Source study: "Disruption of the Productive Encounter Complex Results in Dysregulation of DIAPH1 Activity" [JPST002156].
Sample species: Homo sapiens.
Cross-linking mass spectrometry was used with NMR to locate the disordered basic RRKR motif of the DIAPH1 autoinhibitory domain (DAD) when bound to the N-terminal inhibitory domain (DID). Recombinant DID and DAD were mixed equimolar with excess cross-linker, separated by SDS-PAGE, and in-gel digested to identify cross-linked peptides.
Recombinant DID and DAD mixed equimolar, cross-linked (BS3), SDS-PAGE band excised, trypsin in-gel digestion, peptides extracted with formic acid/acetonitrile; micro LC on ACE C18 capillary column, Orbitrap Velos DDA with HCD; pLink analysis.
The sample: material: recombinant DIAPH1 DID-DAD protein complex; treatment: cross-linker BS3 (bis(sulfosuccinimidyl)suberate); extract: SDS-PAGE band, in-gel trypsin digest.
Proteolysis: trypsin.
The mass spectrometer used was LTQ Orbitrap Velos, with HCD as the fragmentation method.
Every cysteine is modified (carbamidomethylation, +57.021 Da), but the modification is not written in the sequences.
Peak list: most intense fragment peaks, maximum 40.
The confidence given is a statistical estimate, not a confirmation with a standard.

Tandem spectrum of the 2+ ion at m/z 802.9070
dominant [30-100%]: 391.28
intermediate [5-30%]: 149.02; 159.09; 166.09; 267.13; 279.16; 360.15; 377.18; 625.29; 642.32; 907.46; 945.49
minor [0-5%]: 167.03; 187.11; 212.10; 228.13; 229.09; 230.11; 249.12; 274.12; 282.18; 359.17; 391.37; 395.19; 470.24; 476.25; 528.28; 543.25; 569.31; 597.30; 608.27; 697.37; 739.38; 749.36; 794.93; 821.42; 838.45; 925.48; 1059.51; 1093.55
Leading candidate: VSLNNNPVSWVQTF
P(correct): 99%
Formula: C73H109N19O22
Bond coverage: 9 of 13
From protein: Protein diaphanous homolog 1 (DIAPH1, O60610)
Location: 170-183
Termini: one end was not made by the enzyme
Residues whose order the peaks leave open: V1-S2, L3-N5, W10-V11
Fragment matches: 159.09: W immonium; 166.09: y1; 187.11: b2; 249.12: y2-H2O; 267.13: y2; 282.18: b3-H2O; 377.18: y3-H2O; 395.19: y3; 470.24: int(PVSW); 476.25: y4-H2O; 528.28: b5; 569.31: int(PVSWV); 625.29: b6-NH3; 642.32: b6; 697.37: int(PVSWVQ); 739.38: b7; 749.36: y6-H2O; 821.42: b8-NH3; 838.45: b8; 907.46: b9-H2O; 925.48: b9; 945.49: y8-H2O; 1059.51: y9-H2O; 1093.55: b10-H2O